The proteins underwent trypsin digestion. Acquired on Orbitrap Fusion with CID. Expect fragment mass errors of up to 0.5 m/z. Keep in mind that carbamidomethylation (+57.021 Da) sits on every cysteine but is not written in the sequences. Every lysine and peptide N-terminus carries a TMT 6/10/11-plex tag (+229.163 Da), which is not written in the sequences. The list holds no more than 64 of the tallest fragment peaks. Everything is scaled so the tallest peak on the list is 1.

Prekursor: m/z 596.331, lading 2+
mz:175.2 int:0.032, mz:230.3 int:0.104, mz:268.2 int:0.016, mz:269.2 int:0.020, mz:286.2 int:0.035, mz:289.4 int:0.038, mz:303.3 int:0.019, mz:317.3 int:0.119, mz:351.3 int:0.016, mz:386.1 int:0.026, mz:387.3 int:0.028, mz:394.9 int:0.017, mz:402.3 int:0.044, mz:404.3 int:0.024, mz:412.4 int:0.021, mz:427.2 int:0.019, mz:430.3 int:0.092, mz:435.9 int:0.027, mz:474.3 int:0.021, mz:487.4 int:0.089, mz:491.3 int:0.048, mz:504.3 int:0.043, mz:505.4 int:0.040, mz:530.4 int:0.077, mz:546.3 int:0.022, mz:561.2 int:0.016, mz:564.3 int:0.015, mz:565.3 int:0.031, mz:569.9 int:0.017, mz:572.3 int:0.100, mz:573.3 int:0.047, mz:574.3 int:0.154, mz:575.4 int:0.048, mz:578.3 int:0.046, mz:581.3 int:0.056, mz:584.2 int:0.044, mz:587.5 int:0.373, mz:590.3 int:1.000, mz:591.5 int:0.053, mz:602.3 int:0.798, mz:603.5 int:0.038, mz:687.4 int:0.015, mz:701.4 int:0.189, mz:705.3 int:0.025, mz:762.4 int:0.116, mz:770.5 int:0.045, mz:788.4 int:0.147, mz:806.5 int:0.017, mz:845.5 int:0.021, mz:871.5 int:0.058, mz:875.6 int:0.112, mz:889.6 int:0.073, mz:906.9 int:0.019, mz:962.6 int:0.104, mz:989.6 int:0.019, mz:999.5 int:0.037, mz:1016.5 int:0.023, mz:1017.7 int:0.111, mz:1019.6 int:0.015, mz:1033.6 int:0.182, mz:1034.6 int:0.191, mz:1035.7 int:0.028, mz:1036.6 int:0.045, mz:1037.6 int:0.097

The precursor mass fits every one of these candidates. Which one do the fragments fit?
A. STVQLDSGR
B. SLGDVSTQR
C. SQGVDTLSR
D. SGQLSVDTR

B; SLGDVSTQR. Per candidate, the matched b and y ions number 5 for A, 16 for B, 5 for C and 5 for D.

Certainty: very strong
Fragment assignments:
m/z 175.2: y1
m/z 286.2: y2-NH3
m/z 289.4: a1
m/z 317.3: b1
m/z 387.3: y3-NH3
m/z 402.3: a2
m/z 404.3: y3
m/z 412.4: b2-H2O
m/z 430.3: b2
m/z 474.3: y4-NH3
m/z 487.4: b3
m/z 491.3: y4
m/z 572.3: y5-H2O
m/z 574.3: a4
m/z 587.5: prec-H2O(2+)
m/z 590.3: y5
m/z 602.3: b4
m/z 687.4: y6-H2O
m/z 701.4: b5
m/z 705.3: y6
m/z 762.4: y7
m/z 770.5: b6-H2O
m/z 788.4: b6
m/z 871.5: b7-H2O
m/z 875.6: y8
m/z 889.6: b7
m/z 999.5: b8-H2O
m/z 1017.7: b8